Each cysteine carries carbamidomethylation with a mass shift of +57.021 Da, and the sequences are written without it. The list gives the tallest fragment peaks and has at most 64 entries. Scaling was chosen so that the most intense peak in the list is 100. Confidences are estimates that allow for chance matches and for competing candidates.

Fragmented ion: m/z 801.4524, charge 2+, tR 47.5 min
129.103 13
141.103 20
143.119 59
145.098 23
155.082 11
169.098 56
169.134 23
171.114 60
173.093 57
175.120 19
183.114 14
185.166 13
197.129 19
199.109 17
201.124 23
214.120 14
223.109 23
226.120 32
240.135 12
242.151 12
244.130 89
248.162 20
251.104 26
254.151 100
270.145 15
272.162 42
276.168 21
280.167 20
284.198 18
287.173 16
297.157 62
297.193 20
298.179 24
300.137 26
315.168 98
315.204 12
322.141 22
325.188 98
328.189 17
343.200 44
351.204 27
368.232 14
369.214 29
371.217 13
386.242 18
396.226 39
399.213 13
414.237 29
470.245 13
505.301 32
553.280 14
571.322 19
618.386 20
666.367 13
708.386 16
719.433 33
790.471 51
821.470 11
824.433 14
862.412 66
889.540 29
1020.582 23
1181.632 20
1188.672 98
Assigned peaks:
248.162,y2+
505.301,y5+
618.386,y6+
719.433,y7+
790.471,y8+
889.540,y9+
1020.582,y10+
1188.672,y12+
171.114,b2+
272.162,b3+
343.200,b4+
414.237,b5+
129.103,y1-H2O+
254.151,b3-H2O+
325.188,b4-H2O+
396.226,b5-H2O+
143.119,a2+
315.204,a4+
386.242,a5+
226.120,int(TAA-H2O)
240.135,int(AAP)
244.130,int(TAA)
300.137,int(PAM)
470.245,int(PAMVA)
Assignment: AVTAAPAMVATLGTVTK
Est. probability: 99%
PTMs: none; Molecular formula: C70H124N18O22S; Calculated monoisotopic mass: 1600.8858 Da; Precursor mass error: +2.8 ppm; Matched intensity: 50%; Neutral mass: 1600.890 Da; Residues the ladder does not order: A1-V2, P6-A7, G13-V15, T16-K17

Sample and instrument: The specimen is from Homo sapiens. Frag. method: HCD.